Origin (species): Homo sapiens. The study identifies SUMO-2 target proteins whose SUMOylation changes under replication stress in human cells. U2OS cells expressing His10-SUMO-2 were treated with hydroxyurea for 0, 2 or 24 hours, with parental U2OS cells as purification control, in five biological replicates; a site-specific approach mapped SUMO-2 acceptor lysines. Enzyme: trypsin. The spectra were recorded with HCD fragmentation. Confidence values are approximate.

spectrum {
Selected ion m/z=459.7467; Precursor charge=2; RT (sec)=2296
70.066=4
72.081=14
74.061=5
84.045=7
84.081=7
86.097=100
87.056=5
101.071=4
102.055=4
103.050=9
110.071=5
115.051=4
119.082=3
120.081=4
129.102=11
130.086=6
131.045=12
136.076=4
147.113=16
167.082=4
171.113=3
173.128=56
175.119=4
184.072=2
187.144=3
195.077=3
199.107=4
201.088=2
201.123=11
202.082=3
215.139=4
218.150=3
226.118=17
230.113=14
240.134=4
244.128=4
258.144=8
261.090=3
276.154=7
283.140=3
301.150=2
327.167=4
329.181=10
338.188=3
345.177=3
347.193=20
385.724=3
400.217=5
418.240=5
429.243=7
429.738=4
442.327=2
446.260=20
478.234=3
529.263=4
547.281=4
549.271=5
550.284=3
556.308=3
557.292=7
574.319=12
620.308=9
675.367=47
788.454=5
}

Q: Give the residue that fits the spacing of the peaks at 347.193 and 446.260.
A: They sit 99.067 apart, and that matches valine (V) (residue mass 99.068).

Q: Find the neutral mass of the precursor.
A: Result 917.479 Da; calc: (m/z − 1.00728) × 2.

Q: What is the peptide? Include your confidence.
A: (+43.01)-SITQVAEK, 99%

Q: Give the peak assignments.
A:
| m/z | ion |
|---|---|
| 72.081 | V immonium |
| 74.061 | T immonium |
| 84.045 | E-H2O immonium |
| 84.081 | K-NH3 immonium |
| 86.097 | L/I immonium |
| 101.071 | Q immonium |
| 102.055 | E immonium |
| 103.050 | a1+ |
| 129.102 | y1-H2O+ |
| 130.086 | y1-NH3+ |
| 131.045 | b1+ |
| 147.113 | y1+ |
| 171.113 | int VA |
| 187.144 | int IT-CO |
| 201.088 | int AE |
| 215.139 | int IT |
| 226.118 | b2-H2O+ |
| 230.113 | int TQ |
| 244.128 | b2+ |
| 258.144 | y2-H2O+ |
| 276.154 | y2+ |
| 327.167 | b3-H2O+ |
| 329.181 | y3-H2O+ |
| 338.188 | y6++ |
| 345.177 | b3+ |
| 347.193 | y3+ |
| 385.724 | y7-H2O++ |
| 400.217 | int TQVA |
| 446.260 | y4+ |
| 556.308 | y5-H2O+ |
| 557.292 | y5-NH3+ |
| 574.319 | y5+ |
| 675.367 | y6+ |
| 788.454 | y7+ |